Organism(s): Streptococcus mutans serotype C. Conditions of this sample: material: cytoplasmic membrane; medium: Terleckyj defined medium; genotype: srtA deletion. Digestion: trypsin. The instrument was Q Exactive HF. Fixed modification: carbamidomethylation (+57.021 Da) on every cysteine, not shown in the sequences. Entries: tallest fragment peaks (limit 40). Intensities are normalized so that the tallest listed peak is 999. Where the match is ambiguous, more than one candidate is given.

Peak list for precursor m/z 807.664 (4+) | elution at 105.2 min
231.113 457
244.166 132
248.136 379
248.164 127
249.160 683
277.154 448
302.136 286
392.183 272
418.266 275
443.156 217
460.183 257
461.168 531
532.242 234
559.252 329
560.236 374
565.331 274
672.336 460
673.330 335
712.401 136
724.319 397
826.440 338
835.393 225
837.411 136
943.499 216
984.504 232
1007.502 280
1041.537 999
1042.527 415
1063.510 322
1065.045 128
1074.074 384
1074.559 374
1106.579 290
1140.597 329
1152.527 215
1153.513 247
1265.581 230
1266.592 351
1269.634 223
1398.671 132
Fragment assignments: 248.164 [y(2)+]; 418.266 [y(4)+]; 565.331 [y(5)+]; 712.401 [y(6)+]; 826.440 [y(7)+]; 984.504 [y(9)+]; 1041.537 [y(10)+]; 1140.597 [y(11)+]; 1269.634 [y(12)+]; 1398.671 [y(13)+]; 1074.074 [y(20)++]; 1065.045 [y(20)-H2O++]; 460.183 [b(4)-H2O+]; 461.168 [b(4)-NH3+]; 559.252 [b(5)-H2O+]; 560.236 [b(5)-NH3+]; 672.336 [b(6)-H2O+]; 673.330 [b(6)-NH3+]; 835.393 [b(7)-H2O+]; 1063.510 [b(9)-H2O+]; 248.136 [a(2)+]; 249.160 [IY-CO internal]; 277.154 [IY internal]
Proposed sequence: QFSDVIYLDPATHTKIEEVGSANFFGITK
Assignment confidence: fairly high
Other contenders: none
Chemical formula: C148H223N35O46; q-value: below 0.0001; Source protein: Branched-chain-amino-acid aminotransferase (IGS65_002285, A0AAX1K3V3); Location: 203-231